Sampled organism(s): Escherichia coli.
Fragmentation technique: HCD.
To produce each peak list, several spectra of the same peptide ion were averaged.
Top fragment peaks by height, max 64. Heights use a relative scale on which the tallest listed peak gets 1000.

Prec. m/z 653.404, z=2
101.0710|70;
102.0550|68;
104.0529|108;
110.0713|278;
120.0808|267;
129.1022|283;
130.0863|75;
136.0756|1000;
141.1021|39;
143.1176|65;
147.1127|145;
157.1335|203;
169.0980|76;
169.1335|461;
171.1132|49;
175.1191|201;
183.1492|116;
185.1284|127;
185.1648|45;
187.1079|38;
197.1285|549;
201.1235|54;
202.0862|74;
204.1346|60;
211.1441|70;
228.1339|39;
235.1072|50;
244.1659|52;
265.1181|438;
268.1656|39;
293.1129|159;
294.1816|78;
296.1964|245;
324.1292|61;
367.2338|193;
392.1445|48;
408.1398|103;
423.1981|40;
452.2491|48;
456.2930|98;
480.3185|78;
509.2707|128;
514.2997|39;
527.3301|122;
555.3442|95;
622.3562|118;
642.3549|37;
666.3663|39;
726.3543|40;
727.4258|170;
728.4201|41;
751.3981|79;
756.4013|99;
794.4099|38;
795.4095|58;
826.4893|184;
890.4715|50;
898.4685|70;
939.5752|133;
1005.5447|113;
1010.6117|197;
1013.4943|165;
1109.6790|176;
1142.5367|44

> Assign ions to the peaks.
- b2, 197.1285
- a2, 169.1335
- y1-H2O, 129.1022
- b3, 296.1964
- y10, 1010.6117
- b4, 367.2338
- y8, 826.4893
- y11, 1109.6790
- y7, 727.4258
- y1, 147.1127
- y9, 939.5752
- y11^2, 555.3442
- b5, 480.3185
- y1-NH3, 130.0863
- y2, 204.1346
- y7 isotope, 728.4201
- y5, 514.2997
- y2-NH3, 187.1079

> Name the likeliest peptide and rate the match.
- PVVALVGRPNVGK 0.99